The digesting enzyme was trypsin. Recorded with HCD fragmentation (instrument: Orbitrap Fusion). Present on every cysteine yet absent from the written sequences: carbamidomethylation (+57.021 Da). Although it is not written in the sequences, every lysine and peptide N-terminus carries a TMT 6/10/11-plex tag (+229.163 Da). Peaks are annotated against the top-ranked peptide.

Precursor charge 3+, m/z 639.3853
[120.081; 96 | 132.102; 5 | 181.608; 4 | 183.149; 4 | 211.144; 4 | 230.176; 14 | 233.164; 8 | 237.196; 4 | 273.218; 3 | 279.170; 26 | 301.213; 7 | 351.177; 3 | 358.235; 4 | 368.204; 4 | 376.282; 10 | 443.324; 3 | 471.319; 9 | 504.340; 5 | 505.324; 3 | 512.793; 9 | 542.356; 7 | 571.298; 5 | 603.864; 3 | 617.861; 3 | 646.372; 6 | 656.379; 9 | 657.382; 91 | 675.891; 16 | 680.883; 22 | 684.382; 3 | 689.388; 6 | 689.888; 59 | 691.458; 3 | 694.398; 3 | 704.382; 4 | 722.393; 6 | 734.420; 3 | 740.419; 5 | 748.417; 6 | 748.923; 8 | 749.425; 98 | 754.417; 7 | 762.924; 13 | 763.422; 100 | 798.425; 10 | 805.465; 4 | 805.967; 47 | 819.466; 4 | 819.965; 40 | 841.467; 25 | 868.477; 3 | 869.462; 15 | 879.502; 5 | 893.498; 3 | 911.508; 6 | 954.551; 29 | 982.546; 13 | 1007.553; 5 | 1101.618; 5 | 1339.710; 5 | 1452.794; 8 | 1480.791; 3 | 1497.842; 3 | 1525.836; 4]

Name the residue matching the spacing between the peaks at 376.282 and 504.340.
The two peaks differ by 128.058; this matches glutamine (Q), residue mass 128.059.

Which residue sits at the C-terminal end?
Lysine [K].

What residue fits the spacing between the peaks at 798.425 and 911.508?
Measured gap 113.083 versus residue mass 113.084: a match to leucine or isoleucine (L/I).

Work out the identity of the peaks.
120.08: imm. F
376.28: y1+
504.34: y2+
571.30: b3+
684.38: b4+
798.43: b5+
893.50: b6-H2O+
911.51: b6+

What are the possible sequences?
EPDLNLLQFLQK - 98%

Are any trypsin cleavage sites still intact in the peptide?
There are none.

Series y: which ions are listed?
y1 and y2.